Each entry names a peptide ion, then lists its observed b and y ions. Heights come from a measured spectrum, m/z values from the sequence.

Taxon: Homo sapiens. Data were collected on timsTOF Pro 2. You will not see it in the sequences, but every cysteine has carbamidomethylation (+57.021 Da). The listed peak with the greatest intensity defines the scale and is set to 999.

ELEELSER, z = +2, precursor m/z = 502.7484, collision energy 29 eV
243.134 | 109 (b2)
304.162 | 63 (y2)
372.177 | 34 (b3)
391.194 | 537 (y3)
501.219 | 18 (b4)
504.278 | 575 (y4)
614.303 | 24 (b5)
633.320 | 632 (y5)
762.363 | 999 (y6)
875.447 | 68 (y7)

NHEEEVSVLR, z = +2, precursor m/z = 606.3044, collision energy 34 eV
252.109 | 696 (b2)
288.203 | 297 (y2)
381.152 | 434 (b3)
387.271 | 606 (y3)
474.303 | 333 (y4)
510.194 | 440 (b4)
573.372 | 559 (y5)
639.237 | 297 (b5)
702.414 | 380 (y6)
738.305 | 380 (b6)
825.337 | 297 (b7)
831.457 | 624 (y7)
924.406 | 262 (b8)
960.500 | 999 (y8)

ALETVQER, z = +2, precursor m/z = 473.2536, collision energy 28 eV
304.162 | 243 (y2)
314.171 | 245 (b3)
432.220 | 235 (y3)
531.289 | 208 (y4)
632.336 | 999 (y5)
761.379 | 861 (y6)
771.388 | 55 (b7)
874.463 | 193 (y7)

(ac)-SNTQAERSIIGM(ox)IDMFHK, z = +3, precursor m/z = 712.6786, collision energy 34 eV
284.172 | 100 (y2)
345.140 | 240 (b3)
395.699 | 92 (y6^2+)
415.194 | 134 (b7^2+)
431.240 | 182 (y3)
458.710 | 302 (b8^2+)
469.217 | 161 (y7^2+)
473.199 | 129 (b4)
497.728 | 423 (y8^2+)
515.252 | 126 (b9^2+)
544.236 | 186 (b5)
554.270 | 267 (y9^2+)
562.281 | 319 (y4)
571.794 | 194 (b10^2+)
600.304 | 91 (b11^2+)
610.812 | 38 (y10^2+)
654.328 | 90 (y11^2+)
673.279 | 264 (b6)
673.822 | 98 (b12^2+)
677.308 | 496 (y5)
732.379 | 177 (y12^2+)
787.878 | 122 (b14^2+)
790.392 | 417 (y6)
796.900 | 230 (y13^2+)
829.380 | 112 (b7)
832.418 | 599 (y14^2+)
853.398 | 13 (b15^2+)
896.448 | 766 (y15^2+)
916.412 | 348 (b8)
937.427 | 70 (y7)
946.971 | 177 (y16^2+)
994.448 | 964 (y8)
995.461 | 128 (b17^2+)
1003.993 | 62 (y17^2+)
1029.496 | 999 (b9)
1107.533 | 429 (y9)
1142.580 | 122 (b10)
1199.601 | 82 (b11)
1220.617 | 16 (y10)
1307.649 | 61 (y11)
1346.637 | 65 (b12)